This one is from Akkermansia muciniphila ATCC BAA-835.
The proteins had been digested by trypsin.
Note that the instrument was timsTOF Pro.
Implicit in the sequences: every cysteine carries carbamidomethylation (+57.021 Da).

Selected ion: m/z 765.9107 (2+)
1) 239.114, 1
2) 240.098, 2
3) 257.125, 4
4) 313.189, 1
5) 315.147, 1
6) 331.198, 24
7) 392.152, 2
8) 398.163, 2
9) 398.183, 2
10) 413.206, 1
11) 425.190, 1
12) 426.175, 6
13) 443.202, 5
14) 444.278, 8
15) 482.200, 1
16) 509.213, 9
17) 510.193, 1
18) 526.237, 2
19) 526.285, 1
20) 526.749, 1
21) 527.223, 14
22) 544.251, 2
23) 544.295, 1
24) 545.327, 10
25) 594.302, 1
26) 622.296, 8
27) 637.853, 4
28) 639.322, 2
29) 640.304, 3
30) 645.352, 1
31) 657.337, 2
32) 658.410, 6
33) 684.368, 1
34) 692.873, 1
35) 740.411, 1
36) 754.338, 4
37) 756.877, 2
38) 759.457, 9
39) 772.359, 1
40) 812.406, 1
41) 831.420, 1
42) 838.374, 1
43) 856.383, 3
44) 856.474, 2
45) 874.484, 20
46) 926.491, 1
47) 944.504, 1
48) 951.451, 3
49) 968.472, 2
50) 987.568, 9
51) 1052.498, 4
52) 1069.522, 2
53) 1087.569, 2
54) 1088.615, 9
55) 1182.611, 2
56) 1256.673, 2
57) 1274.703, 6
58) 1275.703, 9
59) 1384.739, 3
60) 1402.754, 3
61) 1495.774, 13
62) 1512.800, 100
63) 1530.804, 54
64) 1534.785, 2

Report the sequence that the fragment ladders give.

From precursor m/z 765.9107 and charge 2+, the neutral mass comes to 1529.807 Da.

The y ladder begins at 19.018 (water plus a proton) and is read from the C-terminus:
y 331.198: +312.180 = a gap of unknown composition
y 444.278: +113.080 = L/I
y 545.327: +101.049 = T
y 658.410: +113.083 = L/I
y 759.457: +101.047 = T
y 874.484: +115.027 = D
y 987.568: +113.084 = L/I
y 1088.615: +101.047 = T
y 1274.703: +186.088 = W
y 1402.754: +128.051 = Q
From the end of the y ladder to the whole peptide (MH+): 128.06 = Q

b ions read from the N-terminal end; the starting point is a proton (1.007):
b2 257.125: +256.118 = possibly Q + Q
b3 443.202: +186.077 = W
b4 544.251: +101.049 = T
b5 657.337: +113.086 = L/I
b6 772.359: +115.022 = D

What the steps support is QQWTLDTLTL<312.180>; they leave the rest open. Mass does not tell L from I, so L stands for either.

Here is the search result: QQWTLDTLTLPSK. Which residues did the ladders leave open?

312.180 = PSK (calculated 312.180)
Whole peptide: calculated 1529.809 Da, measured 1529.807.

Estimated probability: 99%
Identified fragments: [(239.11, "b2-H2O"), (240.10, "b2-NH3"), (257.13, "b2"), (313.19, "y3-H2O"), (331.20, "y3"), (425.19, "b3-H2O"), (426.18, "b3-NH3"), (443.20, "b3"), (444.28, "y4"), (526.24, "b4-H2O"), (527.22, "b4-NH3"), (544.25, "b4"), (545.33, "y5"), (637.85, "y11++"), (639.32, "b5-H2O"), (640.30, "b5-NH3"), (657.34, "b5"), (658.41, "y6"), (692.87, "y12-H2O++"), (759.46, "y7"), (772.36, "b6"), (856.38, "b7-NH3"), (856.47, "y8-H2O"), (874.48, "y8"), (968.47, "b8-H2O"), (987.57, "y9"), (1069.52, "b9-H2O"), (1088.62, "y10"), (1182.61, "b10-H2O"), (1256.67, "y11-H2O"), (1274.70, "y11"), (1275.70, "y11 isotope"), (1384.74, "y12-H2O"), (1402.75, "y12"), (1530.80, "parent")]